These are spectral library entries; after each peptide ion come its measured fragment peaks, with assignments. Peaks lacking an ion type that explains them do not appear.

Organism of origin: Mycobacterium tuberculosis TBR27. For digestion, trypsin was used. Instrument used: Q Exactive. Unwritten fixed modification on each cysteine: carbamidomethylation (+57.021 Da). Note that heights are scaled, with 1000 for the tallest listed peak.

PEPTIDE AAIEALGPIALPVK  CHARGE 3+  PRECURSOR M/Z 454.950
127.087  86 = int. GP-CO
129.102  79 = y1-H2O
130.087  87 = y1-NH3
143.082  109 = b2
147.113  218 = y1
155.082  116 = int. GP
157.134  140 = int. AI-CO
169.134  164 = int. PV-CO
173.092  51 = int. EA-CO
183.149  268 = int. PI-CO
185.129  105 = int. AI
197.129  154 = int. PV
201.087  80 = int. EA
211.144  150 = int. PI
215.139  124 = int. IE-CO
243.134  201 = int. IE
246.181  70 = y2
256.166  91 = b3
268.166  84 = int. LGP
282.181  187 = int. PIA
296.161  66 = int. AIE-H2O
314.171  182 = int. AIE
325.224  54 = y3-H2O
339.203  81 = int. ALGP
343.234  1000 = y3
369.250  178 = y7++
385.208  98 = b4
395.267  70 = int. PIAL
527.356  499 = y5
626.351  72 = b7
640.439  245 = y6
737.493  134 = y7
794.515  171 = y8
How sure: confident, 99%